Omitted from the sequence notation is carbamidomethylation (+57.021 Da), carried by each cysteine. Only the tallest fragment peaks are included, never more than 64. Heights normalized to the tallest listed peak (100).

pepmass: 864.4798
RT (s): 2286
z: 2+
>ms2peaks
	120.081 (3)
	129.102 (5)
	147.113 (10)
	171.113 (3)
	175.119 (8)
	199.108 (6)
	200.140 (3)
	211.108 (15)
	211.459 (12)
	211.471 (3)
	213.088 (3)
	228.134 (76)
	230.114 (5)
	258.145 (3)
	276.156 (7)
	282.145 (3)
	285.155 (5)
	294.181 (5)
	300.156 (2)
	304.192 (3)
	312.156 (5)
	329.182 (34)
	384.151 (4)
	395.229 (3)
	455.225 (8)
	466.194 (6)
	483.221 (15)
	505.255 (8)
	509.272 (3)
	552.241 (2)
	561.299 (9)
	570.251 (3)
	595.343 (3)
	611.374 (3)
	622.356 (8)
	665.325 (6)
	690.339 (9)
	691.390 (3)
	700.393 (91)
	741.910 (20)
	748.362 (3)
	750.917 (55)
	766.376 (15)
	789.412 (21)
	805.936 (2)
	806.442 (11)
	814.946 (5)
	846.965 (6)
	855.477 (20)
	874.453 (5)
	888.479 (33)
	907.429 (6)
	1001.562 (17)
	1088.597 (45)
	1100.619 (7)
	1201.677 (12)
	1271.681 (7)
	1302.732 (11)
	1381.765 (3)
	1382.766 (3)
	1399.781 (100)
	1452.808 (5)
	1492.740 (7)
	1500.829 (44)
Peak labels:
147.113: y1+ +K
276.156: y2+ +E
561.299: y4+ +RE
690.339: y5+ +E
789.412: y6+ +V
888.479: y7+ +V
1001.562: y8+ +I
1088.597: y9+ +S
1201.677: y10+ +L
1302.732: y11+ +T
1399.781: y12+ +P
700.393: y12++
1500.829: y13+ +T
750.917: y13++
814.946: y14++ +Q
228.134: b2+ +VQ
329.182: b3+ +T
1452.808: b13+
129.102: y1-H2O+
258.145: y2-H2O+
1381.765: y12-H2O+
691.390: y12-H2O++
741.910: y13-H2O++
805.936: y14-H2O++
211.108: b2-NH3+
312.156: b3-NH3+
509.272: b5-H2O+
622.356: b6-H2O+
200.140: a2+
855.477: precursor-H2O++
171.113: int(TP-CO)
199.108: int(TP)
230.114: int(QT)
282.145: int(TPT-H2O)
300.156: int(TPT)
611.374: int(PTLSIV)
1382.766: y12-H2O+ isotope
Proposed peptides:
1) VQTPTLSIVVEREEK	99%
Mods: none; Explained intensity: 81%; Bonds covered: 13 of 14; Protein: DNA topoisomerase (topB, Q0K5G1); Location: 196-210; Organism: Cupriavidus necator; Observed mass: 1726.945 Da

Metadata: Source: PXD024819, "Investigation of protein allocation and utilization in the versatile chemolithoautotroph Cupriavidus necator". Source species: Cupriavidus necator H16. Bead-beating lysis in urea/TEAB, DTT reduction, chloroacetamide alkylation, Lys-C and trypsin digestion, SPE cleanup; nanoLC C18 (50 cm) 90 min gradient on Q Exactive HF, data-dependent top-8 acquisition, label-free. Conditions of this sample: strain: H16 (DSM 428); genome: GCA_000009285.2; material: whole cells; setting: chemostat steady state; medium: minimal medium, ammonium limitation (fructose carbon source); dilution rate: 0.25 per hour. The proteins were cleaved with trypsin. Data were collected with HCD fragmentation on Q Exactive HF.